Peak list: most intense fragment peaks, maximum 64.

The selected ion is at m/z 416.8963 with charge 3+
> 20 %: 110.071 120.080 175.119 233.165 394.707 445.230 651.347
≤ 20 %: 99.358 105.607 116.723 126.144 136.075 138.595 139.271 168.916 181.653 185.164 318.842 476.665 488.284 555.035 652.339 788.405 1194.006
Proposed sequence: FLVTHYIAER
Conf.: firm, 99%
PTMs: none; Molecular formula: C59H89N15O15; Calculated mass: 1247.6663 Da; Precursor error: +0.7 ppm; Backbone bonds with an ion: 5 of 9; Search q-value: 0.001; Neutral mass: 1247.667 Da
Explained peaks:
* 110.07 = imm(H)
* 120.08 = imm(F)
* 136.08 = imm(Y)
* 175.12 = y1
* 233.17 = a2
* 394.71 = y6++
* 445.23 = y7++
* 488.28 = y4
* 651.35 = y5
* 788.41 = y6

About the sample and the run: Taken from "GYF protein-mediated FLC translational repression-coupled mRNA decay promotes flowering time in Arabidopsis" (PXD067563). Source organism: Arabidopsis thaliana. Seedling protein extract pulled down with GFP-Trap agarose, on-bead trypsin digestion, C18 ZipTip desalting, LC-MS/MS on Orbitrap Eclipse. Recorded for this sample: material: seedlings; time: 1 week old; genotype: gyf-1 complemented with pGYF1-GYF1-GFP; treatment: GFP-Trap pull-down; extract: GFP-Trap immunoprecipitate, on-bead digest. Enzyme: trypsin. MS2 spectra: HCD, acquired on Orbitrap Eclipse.